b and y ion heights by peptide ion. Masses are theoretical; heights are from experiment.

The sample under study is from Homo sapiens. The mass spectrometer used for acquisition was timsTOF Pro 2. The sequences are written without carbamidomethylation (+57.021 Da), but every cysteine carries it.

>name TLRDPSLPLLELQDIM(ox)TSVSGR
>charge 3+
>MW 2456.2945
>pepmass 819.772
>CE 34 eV
 Peak m/z     Abund       Ion
   160.09     0.179     y3 2+
   215.14     0.051        b2
   232.14     0.101        y2
   319.17     0.162        y3
   418.24     0.351        y4
   433.72     0.210     y8 2+
   440.75     0.341     b8 2+
   486.27     0.262        b4
   497.29     0.270     b9 2+
   505.27     0.504        y5
   553.83     0.378    b10 2+
   555.27     0.229    y10 2+
   606.32     0.307        y6
   611.81     0.241    y11 2+
   618.35     1.000    b11 2+
   670.35     0.184        b6
   674.90     0.174    b12 2+
   676.33     0.274    y12 2+
   732.87     0.113    y13 2+
   738.92     0.234    b13 2+
   753.36     0.416        y7
   783.44     0.604        b7
   796.44     0.073    b14 2+
   837.94     0.250    y15 2+
   852.98     0.234    b15 2+
   866.44     0.423        y8
   880.49     0.091        b8
   894.48     0.197    y16 2+
   926.50     0.131    b16 2+
   977.02     0.276    b17 2+
   981.47     0.307        y9
   993.57     0.098        b9
  1020.54     0.144    b18 2+
  1070.07     0.220    b19 2+
  1106.66     0.123       b10
  1109.53     0.249       y10
  1113.59     0.131    b20 2+
  1222.61     0.173       y11
  1235.70     0.174       b11
  1348.78     0.077       b12
  1351.65     0.090       y12
  1464.74     0.058       y13

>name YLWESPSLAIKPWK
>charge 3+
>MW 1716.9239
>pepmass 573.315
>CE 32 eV
 Peak m/z     Abund       Ion
   277.15     0.094        b2
   333.19     0.371        y2
   428.28     0.648     y7 2+
   430.24     0.446        y3
   520.32     0.590     y9 2+
   558.34     0.429        y4
   563.83     1.000    y10 2+
   592.28     0.319        b4
   628.36     0.302    y11 2+
   671.42     0.457        y5
   679.31     0.496        b5
   721.40     0.679    y12 2+
   742.46     0.344        y6
   777.94     0.416    y13 2+
   855.55     0.147        y7
   942.58     0.368        y8
  1039.63     0.244        y9
  1047.51     0.180        b9
  1126.66     0.296       y10
  1255.70     0.166       y11

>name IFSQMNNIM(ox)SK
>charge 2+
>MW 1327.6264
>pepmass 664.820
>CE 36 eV
 Peak m/z     Abund       Ion
   261.16     0.473        b2
   381.18     0.176        y3
   494.26     0.498        y4
   608.31     0.375        y5
   722.35     1.000        y6
   853.39     0.693        y7
   981.45     0.454        y8
  1068.48     0.673        y9
  1215.55     0.390       y10

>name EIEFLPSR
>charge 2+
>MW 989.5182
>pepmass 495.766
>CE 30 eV
 Peak m/z     Abund       Ion
   262.15     0.680        y2
   359.20     0.351        y3
   372.18     0.223        b3
   472.29     1.000        y4
   519.24     0.210        b4
   619.36     0.876        y5
   748.40     0.718        y6
   861.48     0.680        y7

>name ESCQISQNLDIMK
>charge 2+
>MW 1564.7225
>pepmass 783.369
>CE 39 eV
 Peak m/z     Abund       Ion
   278.15     0.228        y2
   377.11     1.000        b3
   505.17     0.316        b4
   506.26     0.288        y4
   618.26     0.391        b5
   619.35     0.474        y5
   861.45     0.777        y7
   948.48     0.451        y8
  1061.57     0.563        y9
  1189.62     0.051       y10

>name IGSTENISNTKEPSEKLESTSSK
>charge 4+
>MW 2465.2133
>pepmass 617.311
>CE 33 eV
 Peak m/z     Abund       Ion
   321.18     0.459        y3
   376.20     0.621     y7 2+
   422.22     0.328        y4
   504.76     0.579     y9 2+
   509.26     0.559        y5
   573.29     0.631    b11 2+
   596.81     1.000    y11 2+
   602.28     0.262        b6
   638.30     0.497        y6
   661.33     0.476    y12 2+
   715.36     0.390        b7
   725.38     0.404    y13 2+
   751.38     0.334        y7
   775.90     0.396    y14 2+
   832.92     0.372    y15 2+
   858.43     0.193    b16 2+
   876.44     0.438    y16 2+
   879.48     0.479        y8
   914.97     0.427    b17 2+
   916.44     0.579        b9
   932.98     0.634    y17 2+
   990.00     0.359    y18 2+
  1008.52     0.224        y9
  1054.52     0.334    y19 2+
  1095.55     0.038       y10